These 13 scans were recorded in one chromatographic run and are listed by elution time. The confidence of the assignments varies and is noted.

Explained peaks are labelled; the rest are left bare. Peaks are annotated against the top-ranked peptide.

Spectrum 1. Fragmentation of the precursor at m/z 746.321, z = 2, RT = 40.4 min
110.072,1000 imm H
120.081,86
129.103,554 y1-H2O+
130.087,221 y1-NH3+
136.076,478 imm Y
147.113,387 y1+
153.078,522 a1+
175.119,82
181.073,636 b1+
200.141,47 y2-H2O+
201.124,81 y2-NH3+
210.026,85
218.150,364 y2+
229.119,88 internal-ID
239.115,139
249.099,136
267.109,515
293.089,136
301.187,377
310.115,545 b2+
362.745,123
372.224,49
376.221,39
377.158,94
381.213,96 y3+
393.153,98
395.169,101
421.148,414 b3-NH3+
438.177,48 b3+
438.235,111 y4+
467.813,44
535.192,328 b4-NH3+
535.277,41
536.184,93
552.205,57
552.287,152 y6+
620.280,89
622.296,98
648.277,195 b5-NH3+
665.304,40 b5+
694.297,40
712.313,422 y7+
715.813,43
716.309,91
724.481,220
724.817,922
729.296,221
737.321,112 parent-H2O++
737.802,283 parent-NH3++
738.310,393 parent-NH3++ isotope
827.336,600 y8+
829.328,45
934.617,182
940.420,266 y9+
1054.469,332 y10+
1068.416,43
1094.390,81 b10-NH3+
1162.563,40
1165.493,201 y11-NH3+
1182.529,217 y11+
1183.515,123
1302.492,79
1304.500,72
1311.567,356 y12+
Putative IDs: {"[Carbamyl]-HEQNIDC[Carbamidomethyl]GGGYAK": 0.90}
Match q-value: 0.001; Neutral mass: 1490.627 Da

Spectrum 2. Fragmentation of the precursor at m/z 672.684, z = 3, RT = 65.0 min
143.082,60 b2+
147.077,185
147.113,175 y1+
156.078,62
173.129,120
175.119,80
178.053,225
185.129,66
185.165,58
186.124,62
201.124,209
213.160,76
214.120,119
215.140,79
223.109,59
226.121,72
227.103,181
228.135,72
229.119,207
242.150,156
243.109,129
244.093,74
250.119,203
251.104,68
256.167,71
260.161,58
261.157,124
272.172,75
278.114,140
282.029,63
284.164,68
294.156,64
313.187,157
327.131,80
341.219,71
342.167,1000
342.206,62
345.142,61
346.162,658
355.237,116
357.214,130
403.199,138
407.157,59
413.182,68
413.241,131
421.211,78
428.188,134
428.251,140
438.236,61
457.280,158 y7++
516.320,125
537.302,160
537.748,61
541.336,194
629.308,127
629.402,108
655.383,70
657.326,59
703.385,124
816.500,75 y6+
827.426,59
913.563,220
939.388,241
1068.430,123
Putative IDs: {"AAEHDKTGEYPWEIIKK via the M+1 peak": 0.75, "anything else": 0.25}
Neutral mass: 2015.030 Da (M+1 peak)

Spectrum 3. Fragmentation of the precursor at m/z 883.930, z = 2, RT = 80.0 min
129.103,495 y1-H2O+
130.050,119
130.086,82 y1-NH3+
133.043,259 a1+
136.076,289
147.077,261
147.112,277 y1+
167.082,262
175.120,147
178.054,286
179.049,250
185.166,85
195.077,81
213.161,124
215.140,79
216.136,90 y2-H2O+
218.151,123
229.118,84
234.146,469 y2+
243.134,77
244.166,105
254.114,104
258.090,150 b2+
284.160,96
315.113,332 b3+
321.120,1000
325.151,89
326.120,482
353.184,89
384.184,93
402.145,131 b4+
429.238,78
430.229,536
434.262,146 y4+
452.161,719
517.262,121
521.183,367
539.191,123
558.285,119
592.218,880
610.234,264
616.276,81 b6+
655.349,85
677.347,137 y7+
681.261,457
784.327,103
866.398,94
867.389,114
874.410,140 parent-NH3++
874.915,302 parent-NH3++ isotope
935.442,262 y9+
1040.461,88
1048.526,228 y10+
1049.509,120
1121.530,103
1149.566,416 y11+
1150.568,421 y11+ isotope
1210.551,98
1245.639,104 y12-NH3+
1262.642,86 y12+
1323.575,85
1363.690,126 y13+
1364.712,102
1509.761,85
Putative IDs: {"C[Carbamidomethyl]PGSTITLEEGADSISK via the M+2 peak": 0.99}
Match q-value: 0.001; Neutral mass: 1765.845 Da (M+2 peak)

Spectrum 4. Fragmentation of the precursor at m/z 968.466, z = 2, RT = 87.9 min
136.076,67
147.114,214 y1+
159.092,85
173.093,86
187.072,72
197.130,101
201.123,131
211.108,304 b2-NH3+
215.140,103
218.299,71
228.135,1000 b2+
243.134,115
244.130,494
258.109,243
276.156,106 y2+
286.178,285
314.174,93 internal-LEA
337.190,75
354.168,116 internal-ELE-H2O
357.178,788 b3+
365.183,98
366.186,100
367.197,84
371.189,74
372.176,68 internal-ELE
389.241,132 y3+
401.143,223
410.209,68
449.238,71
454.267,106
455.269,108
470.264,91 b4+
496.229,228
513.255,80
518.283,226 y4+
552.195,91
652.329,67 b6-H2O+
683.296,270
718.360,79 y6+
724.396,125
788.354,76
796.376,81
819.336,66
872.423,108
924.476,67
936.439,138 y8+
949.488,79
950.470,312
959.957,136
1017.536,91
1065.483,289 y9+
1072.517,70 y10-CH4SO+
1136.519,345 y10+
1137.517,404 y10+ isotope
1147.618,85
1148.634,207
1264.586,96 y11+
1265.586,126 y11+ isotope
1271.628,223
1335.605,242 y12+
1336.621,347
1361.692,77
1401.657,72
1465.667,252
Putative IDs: {"VQELEAQAEAM[Oxidation]EAELEK via the M+2 peak": 0.99}
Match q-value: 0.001; Neutral mass: 1934.917 Da (M+2 peak)

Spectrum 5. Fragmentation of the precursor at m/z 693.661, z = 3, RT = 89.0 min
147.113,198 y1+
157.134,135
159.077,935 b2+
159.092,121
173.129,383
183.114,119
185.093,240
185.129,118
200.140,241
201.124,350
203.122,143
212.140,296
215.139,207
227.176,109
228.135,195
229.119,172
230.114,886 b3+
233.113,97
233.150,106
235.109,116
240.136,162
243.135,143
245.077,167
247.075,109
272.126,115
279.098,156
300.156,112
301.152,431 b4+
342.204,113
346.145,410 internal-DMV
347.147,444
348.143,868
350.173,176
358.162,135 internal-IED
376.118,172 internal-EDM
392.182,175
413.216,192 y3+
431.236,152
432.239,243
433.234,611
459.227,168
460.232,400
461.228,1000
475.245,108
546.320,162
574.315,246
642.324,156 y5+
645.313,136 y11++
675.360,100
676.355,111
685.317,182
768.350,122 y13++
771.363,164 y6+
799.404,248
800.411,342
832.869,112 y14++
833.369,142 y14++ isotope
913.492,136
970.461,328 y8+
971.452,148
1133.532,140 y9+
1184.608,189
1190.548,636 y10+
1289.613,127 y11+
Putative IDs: {"SAAAIEDMVGYAQETQHEK via the M+1 peak": 0.99}
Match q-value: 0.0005; Neutral mass: 2077.961 Da (M+1 peak)

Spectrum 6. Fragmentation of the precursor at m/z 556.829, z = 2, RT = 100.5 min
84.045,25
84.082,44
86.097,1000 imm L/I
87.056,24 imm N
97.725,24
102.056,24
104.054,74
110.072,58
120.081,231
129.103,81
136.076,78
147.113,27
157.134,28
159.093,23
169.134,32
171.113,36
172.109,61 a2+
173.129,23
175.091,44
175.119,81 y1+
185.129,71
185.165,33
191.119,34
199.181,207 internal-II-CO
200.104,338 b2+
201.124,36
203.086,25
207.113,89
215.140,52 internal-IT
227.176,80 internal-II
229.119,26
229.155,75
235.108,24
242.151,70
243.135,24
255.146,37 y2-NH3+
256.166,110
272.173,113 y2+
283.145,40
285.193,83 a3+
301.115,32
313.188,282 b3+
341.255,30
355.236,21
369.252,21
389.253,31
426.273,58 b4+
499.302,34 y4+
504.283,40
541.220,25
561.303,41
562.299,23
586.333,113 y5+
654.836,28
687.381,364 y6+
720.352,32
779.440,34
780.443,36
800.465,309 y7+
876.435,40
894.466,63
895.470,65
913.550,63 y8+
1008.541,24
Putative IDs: {"[Carbamyl]-GVIITSNIPR": 0.85, "anything else": 0.15}
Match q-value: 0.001; Neutral mass: 1111.643 Da

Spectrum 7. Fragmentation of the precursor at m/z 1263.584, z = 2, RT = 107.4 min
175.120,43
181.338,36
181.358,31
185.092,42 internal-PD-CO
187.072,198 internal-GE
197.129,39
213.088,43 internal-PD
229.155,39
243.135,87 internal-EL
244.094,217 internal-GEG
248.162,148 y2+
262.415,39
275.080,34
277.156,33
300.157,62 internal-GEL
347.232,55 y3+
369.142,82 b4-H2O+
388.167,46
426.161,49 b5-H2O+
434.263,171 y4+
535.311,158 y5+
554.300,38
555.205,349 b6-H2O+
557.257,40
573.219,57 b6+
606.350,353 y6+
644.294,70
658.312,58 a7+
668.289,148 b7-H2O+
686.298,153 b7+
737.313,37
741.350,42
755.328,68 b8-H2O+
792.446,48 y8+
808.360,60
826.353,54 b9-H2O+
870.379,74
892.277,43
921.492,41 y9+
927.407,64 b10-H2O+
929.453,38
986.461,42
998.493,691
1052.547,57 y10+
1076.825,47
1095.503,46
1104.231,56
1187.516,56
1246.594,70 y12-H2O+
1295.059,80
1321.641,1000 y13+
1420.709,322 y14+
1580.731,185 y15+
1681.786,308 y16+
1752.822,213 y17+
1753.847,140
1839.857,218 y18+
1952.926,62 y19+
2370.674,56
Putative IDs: {"EAGEGELSATC[Carbamidomethyl]VGPDMESVATSVTK via the M+1 peak": 0.99}
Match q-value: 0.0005; Neutral mass: 2525.153 Da (M+1 peak)

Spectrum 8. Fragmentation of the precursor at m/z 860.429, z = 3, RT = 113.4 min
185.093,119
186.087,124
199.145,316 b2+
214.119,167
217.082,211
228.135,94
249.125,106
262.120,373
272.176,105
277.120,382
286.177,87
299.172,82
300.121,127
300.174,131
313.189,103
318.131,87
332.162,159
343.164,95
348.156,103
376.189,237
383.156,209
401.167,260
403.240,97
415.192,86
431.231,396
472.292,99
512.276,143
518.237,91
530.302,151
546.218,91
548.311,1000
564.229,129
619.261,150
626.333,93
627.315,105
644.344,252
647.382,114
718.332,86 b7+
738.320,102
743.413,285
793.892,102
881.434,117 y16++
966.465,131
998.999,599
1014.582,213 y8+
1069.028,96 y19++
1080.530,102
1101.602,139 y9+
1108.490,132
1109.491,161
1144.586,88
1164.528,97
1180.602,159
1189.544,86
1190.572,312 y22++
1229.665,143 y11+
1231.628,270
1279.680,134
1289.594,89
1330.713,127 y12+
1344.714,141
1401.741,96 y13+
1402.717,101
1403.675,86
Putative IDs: {"VVGDAFEVAC[Carbamidomethyl]EATGASPLSVEWKR via the M+1 peak": 0.90}
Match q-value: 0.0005; Neutral mass: 2578.265 Da (M+1 peak)

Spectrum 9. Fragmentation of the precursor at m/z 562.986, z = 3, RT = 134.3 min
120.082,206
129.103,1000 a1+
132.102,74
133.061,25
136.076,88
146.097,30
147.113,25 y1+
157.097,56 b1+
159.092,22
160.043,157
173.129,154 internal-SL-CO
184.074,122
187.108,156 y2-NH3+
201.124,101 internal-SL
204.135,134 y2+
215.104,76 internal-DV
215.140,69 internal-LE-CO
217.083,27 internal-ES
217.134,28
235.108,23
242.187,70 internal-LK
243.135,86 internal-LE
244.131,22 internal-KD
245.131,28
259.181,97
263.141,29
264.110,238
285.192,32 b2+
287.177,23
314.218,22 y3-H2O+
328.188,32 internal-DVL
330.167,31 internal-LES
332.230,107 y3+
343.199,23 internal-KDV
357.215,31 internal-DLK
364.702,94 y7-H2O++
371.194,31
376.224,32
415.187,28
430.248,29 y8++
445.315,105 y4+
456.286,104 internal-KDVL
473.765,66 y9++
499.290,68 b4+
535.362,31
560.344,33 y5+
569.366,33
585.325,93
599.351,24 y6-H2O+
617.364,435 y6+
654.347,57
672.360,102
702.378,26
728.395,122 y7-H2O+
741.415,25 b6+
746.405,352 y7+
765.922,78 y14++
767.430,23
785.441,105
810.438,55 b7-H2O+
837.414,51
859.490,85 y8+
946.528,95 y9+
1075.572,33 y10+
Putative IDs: {"[Carbamyl]-IKDVLESLEGDLKGK": 0.85, "anything else": 0.15}
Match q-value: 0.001; Neutral mass: 1685.936 Da

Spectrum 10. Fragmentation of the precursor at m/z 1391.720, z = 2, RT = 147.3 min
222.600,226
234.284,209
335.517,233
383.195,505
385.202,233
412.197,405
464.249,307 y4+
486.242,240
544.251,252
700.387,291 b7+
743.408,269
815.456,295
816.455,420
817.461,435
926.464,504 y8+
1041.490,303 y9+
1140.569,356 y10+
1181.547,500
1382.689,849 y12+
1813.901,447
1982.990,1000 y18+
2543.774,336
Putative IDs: {"VGTLDTLVGLSDDLNKVDSFVESTTR via the M+1 peak": 0.90}
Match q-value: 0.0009; Neutral mass: 2781.425 Da (M+1 peak)

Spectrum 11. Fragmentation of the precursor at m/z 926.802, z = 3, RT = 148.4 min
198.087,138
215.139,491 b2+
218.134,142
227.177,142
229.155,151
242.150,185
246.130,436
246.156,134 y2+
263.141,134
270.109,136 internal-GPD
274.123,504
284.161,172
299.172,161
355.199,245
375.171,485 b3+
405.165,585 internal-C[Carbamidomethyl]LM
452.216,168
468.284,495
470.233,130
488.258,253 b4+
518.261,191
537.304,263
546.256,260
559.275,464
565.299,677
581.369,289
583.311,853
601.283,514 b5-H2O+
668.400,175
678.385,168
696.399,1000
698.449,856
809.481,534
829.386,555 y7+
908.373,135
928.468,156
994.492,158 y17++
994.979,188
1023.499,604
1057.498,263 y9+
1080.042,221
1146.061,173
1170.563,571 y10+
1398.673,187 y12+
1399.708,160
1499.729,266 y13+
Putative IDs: {"TIC[Carbamidomethyl]LMLGPDYITDLLEVETTDHAR via the M+2 peak": 0.90}
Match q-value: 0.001; Neutral mass: 2777.384 Da (M+2 peak)

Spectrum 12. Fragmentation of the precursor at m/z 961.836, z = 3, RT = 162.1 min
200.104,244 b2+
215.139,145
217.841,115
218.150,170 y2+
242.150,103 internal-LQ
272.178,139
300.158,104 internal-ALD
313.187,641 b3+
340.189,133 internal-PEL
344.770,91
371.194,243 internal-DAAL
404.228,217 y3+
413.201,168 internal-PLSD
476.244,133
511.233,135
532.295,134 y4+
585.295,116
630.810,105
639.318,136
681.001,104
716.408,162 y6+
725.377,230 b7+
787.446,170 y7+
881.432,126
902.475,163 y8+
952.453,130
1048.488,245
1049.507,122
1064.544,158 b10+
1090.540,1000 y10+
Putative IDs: {"QALPLSDPELALDSELVGMDAALQWAK via the M+2 peak": 0.90}
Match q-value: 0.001; Neutral mass: 2882.486 Da (M+2 peak)

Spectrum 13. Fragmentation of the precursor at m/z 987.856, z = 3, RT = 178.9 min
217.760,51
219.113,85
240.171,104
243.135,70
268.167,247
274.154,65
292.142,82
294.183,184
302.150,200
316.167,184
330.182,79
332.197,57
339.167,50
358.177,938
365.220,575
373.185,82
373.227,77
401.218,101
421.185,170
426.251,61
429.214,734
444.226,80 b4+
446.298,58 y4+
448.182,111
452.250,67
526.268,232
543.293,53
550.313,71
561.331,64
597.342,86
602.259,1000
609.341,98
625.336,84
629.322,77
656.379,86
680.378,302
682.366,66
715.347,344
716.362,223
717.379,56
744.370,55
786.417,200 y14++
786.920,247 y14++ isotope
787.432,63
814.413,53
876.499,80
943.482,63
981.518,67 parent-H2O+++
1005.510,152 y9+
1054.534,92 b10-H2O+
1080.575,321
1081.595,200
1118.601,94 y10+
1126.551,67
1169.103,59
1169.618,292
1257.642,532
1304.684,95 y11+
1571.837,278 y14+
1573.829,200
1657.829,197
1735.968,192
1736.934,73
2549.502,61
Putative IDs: {"LLC[Carbamidomethyl]GADLLESFAVPGLWLDSDIESIVK via the M+1 peak": 0.60, "anything else": 0.40}
Neutral mass: 2960.546 Da (M+1 peak)

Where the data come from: Organism: Nematostella vectensis. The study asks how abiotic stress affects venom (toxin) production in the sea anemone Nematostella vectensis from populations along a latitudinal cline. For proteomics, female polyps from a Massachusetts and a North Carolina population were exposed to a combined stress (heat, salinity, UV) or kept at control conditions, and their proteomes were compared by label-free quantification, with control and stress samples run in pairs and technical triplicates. Experimental condition: material: whole polyps (3 females pooled); strain: North Carolina population; treatment: control (20 °C, normal conditions). The sample was digested using trypsin. Tandem mass spectra were obtained on Q Exactive by means of HCD fragmentation.